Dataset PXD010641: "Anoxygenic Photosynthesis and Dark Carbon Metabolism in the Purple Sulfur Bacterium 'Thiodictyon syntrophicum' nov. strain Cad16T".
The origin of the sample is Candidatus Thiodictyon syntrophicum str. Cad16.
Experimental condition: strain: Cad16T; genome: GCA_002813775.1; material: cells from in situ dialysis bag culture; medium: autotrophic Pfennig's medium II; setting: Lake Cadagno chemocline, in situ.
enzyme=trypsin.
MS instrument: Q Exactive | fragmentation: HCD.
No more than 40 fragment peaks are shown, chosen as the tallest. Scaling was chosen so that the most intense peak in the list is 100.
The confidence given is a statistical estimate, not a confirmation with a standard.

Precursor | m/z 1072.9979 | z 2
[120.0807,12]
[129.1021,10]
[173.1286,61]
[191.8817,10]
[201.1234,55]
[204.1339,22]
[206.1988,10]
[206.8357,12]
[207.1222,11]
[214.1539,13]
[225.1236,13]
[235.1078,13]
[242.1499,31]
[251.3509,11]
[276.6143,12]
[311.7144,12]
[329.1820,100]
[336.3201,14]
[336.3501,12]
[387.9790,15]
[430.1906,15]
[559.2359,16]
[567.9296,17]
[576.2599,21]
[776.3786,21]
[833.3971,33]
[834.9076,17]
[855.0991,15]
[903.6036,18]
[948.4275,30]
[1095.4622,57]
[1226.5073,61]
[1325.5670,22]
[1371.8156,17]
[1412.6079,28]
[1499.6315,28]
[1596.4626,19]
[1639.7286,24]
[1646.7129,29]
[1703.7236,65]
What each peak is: y2 +GK (204.1339); y5 +QED (576.2599); y7 +SL (776.3786); y8 +G (833.3971); y9 +D (948.4275); y10 +M(ox) (1095.4622); y11 +M (1226.5073); y12 +V (1325.5670); y13 +S (1412.6079); y14 +S (1499.6315); y15 +F (1646.7129); y16 +G (1703.7236); b2 +SI (201.1234); b3 +Q (329.1820); y1-H2O (129.1021); y4-H2O (430.1906); y5-NH3 (559.2359); y16-CH4SO (1639.7286); a2 (173.1286); internal-IQ-CO (214.1539); internal-FS (235.1078); internal-IQ (242.1499); Imm-F (120.0807)
Peptide matches:
1. SIQLGFSSVMM(ox)DGSLQEDGK: 95%
Modifications: oxidation on M11
Precursor mass error: +2.2 ppm
Cleavages seen: 14 of 19
Stretches of unproven order: S1-I2, S14-L15, Q16-D18, G19-K20